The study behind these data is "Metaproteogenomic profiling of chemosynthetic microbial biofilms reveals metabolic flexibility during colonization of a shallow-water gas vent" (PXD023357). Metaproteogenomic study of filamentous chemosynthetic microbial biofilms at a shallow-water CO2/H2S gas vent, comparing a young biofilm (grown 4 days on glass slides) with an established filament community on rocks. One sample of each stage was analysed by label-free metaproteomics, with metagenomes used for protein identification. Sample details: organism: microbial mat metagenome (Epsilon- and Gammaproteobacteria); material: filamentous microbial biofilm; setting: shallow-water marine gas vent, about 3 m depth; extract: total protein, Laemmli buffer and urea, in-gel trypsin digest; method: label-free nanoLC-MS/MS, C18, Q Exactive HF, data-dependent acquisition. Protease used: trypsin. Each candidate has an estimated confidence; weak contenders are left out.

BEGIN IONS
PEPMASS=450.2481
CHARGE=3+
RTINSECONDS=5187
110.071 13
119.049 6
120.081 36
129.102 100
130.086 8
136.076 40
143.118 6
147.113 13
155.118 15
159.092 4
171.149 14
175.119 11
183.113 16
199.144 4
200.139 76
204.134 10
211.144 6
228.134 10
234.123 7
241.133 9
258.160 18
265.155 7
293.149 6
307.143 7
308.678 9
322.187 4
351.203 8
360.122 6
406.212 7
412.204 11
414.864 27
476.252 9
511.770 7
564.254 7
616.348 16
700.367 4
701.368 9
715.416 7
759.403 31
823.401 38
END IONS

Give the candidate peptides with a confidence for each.
#1 NLVAKPDM[+15.9949]LFGK, 99%

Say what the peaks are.
imm(F)	120.08
y1-H2O+	129.10
y1-NH3+	130.09
y1+	147.11
a2+	200.14
y2+	204.13
b2+	228.13
y3+	351.20
PDM[+15.9949] internal	360.12
y7++	412.20
y8++	476.25
y9++	511.77
y7-CH4SO+	759.40
y7+	823.40

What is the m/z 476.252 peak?
The m/z 476.252 peak is y8++, meaning the last 8 residues (KPDMLFGK), charge 2+.